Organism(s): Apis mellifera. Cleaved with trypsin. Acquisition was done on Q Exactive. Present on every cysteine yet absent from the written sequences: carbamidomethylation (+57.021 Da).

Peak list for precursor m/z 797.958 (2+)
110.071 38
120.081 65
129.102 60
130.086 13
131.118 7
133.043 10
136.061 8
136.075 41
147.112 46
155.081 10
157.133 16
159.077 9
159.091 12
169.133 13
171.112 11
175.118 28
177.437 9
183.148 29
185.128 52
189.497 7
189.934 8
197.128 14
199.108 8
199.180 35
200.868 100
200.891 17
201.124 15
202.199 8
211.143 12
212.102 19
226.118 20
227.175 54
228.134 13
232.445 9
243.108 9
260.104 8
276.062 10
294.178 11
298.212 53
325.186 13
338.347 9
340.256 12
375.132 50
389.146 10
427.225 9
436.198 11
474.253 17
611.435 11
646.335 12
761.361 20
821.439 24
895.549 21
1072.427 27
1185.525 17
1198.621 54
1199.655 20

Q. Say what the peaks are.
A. 147.112 y1 +K | 474.253 y4 +PTE | 646.335 y6 +TA | 761.361 y7 +D | 1198.621 y11 | 185.128 b2 +AL | 298.212 b3 +I | 129.102 y1-18 | 130.086 y1-17 | 157.133 a2 | 325.186 internal PNI

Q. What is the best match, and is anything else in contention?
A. ALIVPNILDTAPTEK
Confidence: very high

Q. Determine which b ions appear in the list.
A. b2 and b3.

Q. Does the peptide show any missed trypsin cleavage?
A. Zero missed sites.

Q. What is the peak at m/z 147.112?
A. Assignment for m/z 147.112: y1, i.e. the last residue (K), charge 1+.

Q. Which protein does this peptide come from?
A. Protein D2 (726495, A0A7M7LIH2), residues 29 to 43; number of other genes with the same peptide: 1.